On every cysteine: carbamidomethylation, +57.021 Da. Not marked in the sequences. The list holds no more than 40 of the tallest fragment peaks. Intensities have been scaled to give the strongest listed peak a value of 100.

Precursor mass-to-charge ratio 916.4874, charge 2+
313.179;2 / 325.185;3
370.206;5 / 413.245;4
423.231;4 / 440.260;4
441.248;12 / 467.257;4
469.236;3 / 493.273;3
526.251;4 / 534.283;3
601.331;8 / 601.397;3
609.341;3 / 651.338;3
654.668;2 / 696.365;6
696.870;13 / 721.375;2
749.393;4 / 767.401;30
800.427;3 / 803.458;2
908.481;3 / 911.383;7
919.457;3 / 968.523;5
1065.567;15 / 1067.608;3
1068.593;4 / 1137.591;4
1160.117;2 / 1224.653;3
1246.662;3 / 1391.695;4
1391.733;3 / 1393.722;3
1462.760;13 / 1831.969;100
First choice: LQGAAPASAPPAAQPAQSAK, 0.90
Molecular formula: C79H130N24O26
Explained intensity: 69%
Backbone bonds with an ion: 8 of 19
Organism: Caulobacter vibrioides
Peptide ends: one end was not made by the enzyme
Order not fixed by the main ion series: L1-A4, P6-A7, P11-A12, A13-Q14, P15-K20
Fragment annotation: y6 (601.331), y8 +AQ (800.427), y10 +PA (968.523), y11 +P (1065.567), y15 (1391.733), y16 +A (1462.760), b4 (370.206), b5 +A (441.248), b7 +PA (609.341), b8 +S (696.365), b9 +A (767.401), b5-H2O (423.231), b9-H2O (749.393), precursor (1831.969)

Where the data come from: The sample was obtained from Caulobacter vibrioides NA1000. Digest: trypsin. Mass spectrometer: timsTOF Pro.